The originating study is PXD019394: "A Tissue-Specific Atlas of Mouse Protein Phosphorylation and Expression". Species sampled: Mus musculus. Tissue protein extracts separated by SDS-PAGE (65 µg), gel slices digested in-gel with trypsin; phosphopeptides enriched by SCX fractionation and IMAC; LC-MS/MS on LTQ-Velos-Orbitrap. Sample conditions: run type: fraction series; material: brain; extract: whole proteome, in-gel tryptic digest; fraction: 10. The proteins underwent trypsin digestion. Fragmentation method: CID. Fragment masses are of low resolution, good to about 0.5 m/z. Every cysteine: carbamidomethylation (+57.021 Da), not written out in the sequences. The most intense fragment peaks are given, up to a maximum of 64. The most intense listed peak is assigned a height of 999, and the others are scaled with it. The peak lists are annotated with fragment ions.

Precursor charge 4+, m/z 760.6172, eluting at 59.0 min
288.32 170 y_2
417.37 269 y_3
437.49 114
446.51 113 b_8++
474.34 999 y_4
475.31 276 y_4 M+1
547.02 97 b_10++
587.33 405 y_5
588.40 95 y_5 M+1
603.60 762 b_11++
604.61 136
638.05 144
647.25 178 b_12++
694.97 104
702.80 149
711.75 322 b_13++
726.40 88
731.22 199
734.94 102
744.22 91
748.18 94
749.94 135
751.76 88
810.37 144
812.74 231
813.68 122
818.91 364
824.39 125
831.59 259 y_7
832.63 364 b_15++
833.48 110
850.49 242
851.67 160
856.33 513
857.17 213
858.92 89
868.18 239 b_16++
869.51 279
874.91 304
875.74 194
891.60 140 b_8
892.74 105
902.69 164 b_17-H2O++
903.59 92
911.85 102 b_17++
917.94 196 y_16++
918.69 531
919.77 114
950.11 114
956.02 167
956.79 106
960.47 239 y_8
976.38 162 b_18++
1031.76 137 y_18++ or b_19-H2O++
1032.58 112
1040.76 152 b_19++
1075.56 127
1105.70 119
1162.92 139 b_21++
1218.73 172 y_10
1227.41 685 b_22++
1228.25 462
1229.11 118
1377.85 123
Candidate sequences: {"AVQHLQTISNLSENQASEEEDELGELR": "high, 99%"}
Modified residues: none
Elemental formula: C125H203N37O51
Calculated monoisotopic mass: 3038.4429 Da
Explained intensity: 50%
Source protein: Protein phosphatase 1 regulatory subunit 1B (Ppp1r1b, Q60829)
Species: Mus musculus